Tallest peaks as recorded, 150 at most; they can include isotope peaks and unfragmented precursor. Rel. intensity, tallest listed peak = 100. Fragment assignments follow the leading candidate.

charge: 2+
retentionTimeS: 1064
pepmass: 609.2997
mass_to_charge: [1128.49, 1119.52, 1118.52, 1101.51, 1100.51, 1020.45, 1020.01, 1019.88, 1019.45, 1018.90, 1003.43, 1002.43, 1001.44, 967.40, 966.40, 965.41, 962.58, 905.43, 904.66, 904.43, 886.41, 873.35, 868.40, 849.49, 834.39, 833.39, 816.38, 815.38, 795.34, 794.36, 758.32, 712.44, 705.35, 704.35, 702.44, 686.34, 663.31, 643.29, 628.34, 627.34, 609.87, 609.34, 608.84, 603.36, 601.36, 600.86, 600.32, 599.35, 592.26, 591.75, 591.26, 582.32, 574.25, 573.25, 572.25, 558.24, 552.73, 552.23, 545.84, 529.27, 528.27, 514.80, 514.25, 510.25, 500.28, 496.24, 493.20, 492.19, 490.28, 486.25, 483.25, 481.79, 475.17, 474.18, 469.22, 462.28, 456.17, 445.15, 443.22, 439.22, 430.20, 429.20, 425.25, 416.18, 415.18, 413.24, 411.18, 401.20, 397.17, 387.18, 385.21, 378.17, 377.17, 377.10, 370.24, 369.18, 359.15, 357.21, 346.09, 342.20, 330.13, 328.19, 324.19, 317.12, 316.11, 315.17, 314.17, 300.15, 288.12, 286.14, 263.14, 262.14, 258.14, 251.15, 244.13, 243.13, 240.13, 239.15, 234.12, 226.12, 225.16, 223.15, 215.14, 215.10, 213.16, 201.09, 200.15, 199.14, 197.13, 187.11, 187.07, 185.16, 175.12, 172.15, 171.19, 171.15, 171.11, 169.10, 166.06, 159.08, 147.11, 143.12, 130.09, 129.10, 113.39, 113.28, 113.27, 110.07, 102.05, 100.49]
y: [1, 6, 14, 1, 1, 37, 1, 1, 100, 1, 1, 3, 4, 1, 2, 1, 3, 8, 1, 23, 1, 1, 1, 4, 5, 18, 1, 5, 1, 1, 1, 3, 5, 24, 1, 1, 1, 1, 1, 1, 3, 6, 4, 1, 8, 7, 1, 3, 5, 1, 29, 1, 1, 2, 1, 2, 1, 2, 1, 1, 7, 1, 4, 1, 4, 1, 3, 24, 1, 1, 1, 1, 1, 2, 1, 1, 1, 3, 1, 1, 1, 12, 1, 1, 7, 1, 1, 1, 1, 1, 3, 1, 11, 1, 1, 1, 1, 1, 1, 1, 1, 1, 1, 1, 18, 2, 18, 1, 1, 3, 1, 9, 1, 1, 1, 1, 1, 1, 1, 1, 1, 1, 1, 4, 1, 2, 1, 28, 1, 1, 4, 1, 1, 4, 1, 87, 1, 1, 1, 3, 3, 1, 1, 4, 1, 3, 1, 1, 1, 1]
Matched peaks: 147.11 -> y1 | 262.14 -> y2 | 377.17 -> y3 | 492.19 -> y4 | 591.26 -> y5 | 704.35 -> y6 | 833.39 -> y7 | 904.43 -> y8 | 1019.45 -> y9 | 1118.52 -> y10 | 199.14 -> b2 | 314.17 -> b3 | 385.21 -> b4 | 514.25 -> b5 | 627.34 -> b6 | 129.10 -> y1-18 | 130.09 -> y1-17 | 244.13 -> y2-18 | 359.15 -> y3-18 | 474.18 -> y4-18 | 573.25 -> y5-18 | 686.34 -> y6-18 | 815.38 -> y7-18 | 886.41 -> y8-18 | 1001.44 -> y9-18 | 1100.51 -> y10-18 | 496.24 -> b5-18 | 171.15 -> a2 | 357.21 -> a4 | 486.25 -> a5 | 159.08 -> internal DA-28 | 185.16 -> internal IV-28 | 187.07 -> internal DA | 187.11 -> internal VD-28 | 201.09 -> internal AE | 213.16 -> internal IV | 215.10 -> internal VD | 215.14 -> internal EI-28 | 243.13 -> internal EI | 286.14 -> internal VDA | 316.11 -> internal DAE | 324.19 -> internal EIV-18 | 328.19 -> internal IVD | 330.13 -> internal VDD | 342.20 -> internal EIV | 346.09 -> internal DDD | 413.24 -> internal AEIV | 415.18 -> internal VDAE | 429.20 -> internal DAEI | 445.15 -> internal VDDD | 102.05 -> immonium E | 172.15 -> a2 M+1 | 200.15 -> b2 M+1 | 263.14 -> y2 M+1 | 315.17 -> b3 M+1 | 317.12 -> internal DAE M+1 | 378.17 -> y3 M+1 | 416.18 -> internal VDAE M+1 | 430.20 -> internal DAEI M+1 | 493.20 -> y4 M+1 | 574.25 -> y5-18 M+1 | 592.26 -> y5 M+1 | 628.34 -> b6 M+1 | 705.35 -> y6 M+1 | 816.38 -> y7-18 M+1 | 834.39 -> y7 M+1 | 905.43 -> y8 M+1 | 1020.45 -> y9 M+1 | 1101.51 -> y10-18 M+1 | 1119.52 -> y10 M+1
Proposed peptide: VVDAEIVDDDK
Probability correct: 99%
Elemental formula: C51H84N12O22 | Mass error: +2.1 ppm | Share of listed intensity explained: 84% | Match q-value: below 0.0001 | Protein's organism: Akkermansia muciniphila | Precursor neutral mass: 1216.585 Da | Order taken from the database: none

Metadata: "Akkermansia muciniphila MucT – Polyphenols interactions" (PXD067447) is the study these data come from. Derived from Akkermansia muciniphila ATCC BAA-835. Proteins were subjected to digestion with trypsin. Peptides were fragmented with HCD and the spectra were recorded on Orbitrap Exploris 480.